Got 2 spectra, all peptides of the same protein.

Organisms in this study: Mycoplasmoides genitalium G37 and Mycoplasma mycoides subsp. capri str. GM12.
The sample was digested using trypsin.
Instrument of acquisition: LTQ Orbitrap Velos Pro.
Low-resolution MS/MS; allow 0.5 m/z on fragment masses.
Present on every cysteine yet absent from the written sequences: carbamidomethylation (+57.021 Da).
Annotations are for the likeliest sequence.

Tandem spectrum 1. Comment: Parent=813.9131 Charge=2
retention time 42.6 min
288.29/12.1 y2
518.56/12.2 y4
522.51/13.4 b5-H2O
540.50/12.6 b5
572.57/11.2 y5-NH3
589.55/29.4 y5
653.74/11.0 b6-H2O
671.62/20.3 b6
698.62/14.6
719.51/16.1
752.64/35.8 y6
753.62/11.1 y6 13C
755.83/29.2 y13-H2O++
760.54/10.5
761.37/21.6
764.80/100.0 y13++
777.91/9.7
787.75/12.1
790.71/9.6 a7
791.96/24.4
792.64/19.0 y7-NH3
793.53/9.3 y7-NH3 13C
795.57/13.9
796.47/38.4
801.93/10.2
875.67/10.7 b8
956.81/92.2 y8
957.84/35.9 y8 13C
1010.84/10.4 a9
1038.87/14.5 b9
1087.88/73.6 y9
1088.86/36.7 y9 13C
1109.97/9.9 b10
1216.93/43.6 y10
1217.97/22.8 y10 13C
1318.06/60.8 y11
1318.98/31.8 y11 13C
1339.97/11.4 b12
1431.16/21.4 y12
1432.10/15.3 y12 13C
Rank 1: VPLTEMFGYATELR - 0.99

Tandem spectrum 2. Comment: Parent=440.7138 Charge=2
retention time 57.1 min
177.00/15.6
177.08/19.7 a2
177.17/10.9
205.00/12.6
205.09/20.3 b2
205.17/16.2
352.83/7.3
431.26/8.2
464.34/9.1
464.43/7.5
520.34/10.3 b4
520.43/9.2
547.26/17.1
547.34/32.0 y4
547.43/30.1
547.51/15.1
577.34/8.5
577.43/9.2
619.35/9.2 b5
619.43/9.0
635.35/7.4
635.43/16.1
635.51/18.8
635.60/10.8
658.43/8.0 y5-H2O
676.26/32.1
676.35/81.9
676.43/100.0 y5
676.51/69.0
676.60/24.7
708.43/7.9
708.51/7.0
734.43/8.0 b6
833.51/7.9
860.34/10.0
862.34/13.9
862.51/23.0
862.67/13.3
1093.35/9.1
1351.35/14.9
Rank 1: GFEWVDK - 0.99

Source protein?
Elongation factor G (fusA, Q6MU82, Mycoplasma mycoides).

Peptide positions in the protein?
GFEWVDK (518-524), VPLTEMFGYATELR (643-656).

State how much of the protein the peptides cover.
Out of 689 residues, 21; that is 3%.